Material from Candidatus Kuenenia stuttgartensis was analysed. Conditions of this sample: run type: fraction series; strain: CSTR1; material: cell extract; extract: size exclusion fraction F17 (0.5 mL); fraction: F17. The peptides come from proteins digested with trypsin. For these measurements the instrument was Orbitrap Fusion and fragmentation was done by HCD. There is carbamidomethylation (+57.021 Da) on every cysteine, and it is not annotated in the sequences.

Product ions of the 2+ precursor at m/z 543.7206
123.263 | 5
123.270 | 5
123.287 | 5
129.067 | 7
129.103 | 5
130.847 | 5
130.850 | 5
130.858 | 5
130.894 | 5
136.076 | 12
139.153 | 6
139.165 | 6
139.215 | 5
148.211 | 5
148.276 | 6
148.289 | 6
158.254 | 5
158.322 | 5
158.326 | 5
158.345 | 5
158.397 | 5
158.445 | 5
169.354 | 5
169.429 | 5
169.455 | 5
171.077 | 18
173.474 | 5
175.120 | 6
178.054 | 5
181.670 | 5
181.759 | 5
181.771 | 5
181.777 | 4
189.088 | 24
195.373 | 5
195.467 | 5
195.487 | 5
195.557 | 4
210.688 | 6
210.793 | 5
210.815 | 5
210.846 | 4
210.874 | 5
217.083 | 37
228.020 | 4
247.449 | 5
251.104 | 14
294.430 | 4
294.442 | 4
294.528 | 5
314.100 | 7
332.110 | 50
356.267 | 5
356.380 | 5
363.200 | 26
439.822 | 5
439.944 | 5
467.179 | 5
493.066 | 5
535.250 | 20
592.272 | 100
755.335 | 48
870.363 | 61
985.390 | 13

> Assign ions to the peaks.
Imm-Y (136.076); y1 (175.120); a2 (189.088); b2 (217.083); b3-18 (314.100); b3 (332.110); y3 (363.200); y5 (535.250); y6 (592.272); y7 (755.335); y8 (870.363); y9 (985.390)

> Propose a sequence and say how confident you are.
{"TDDYGGDTSR": "99%"}

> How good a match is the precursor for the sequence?
Since the calculated m/z is 543.7203, the error works out to +0.5 ppm.

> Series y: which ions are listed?
y1, y3, y5, y6, y7, y8 and y9.

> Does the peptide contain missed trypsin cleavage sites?
No missed cleavages.

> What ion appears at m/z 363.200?
m/z 363.200 is assigned as y3, that is, the last 3 residues (TSR), charge 1+.